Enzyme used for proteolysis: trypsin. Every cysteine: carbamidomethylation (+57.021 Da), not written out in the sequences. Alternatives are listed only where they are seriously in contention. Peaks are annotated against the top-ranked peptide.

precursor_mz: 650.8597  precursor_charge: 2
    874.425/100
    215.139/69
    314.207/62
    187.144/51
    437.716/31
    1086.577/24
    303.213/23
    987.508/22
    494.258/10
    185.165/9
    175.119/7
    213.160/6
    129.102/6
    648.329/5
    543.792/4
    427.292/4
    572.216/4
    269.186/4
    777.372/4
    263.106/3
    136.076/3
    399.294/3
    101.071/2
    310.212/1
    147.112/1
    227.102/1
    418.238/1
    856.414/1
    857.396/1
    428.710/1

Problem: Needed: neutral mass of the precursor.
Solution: Computed: 1299.705 Da. Method: (m/z − 1.00728) × 2.

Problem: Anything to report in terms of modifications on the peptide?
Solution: No, none to report.

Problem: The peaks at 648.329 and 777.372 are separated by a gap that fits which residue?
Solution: They sit 129.043 apart, and that matches glutamate (E) (residue mass 129.043).

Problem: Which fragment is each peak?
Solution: 175.119 -> y1; 185.165 -> int. IV-CO; 187.144 -> a2; 213.160 -> int. IV; 215.139 -> b2; 227.102 -> int. PE; 303.213 -> y2; 310.212 -> int. VLP; 314.207 -> b3; 399.294 -> a4; 418.238 -> y3; 427.292 -> b4; 428.710 -> y7-H2O 2+; 437.716 -> y7 2+; 494.258 -> y8 2+; 543.792 -> y9 2+; 572.216 -> int. PETED; 648.329 -> y5; 777.372 -> y6; 856.414 -> y7-H2O; 857.396 -> y7-NH3; 874.425 -> y7; 987.508 -> y8; 1086.577 -> y9

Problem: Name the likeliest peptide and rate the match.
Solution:
- TIVLPETEDKR [99%]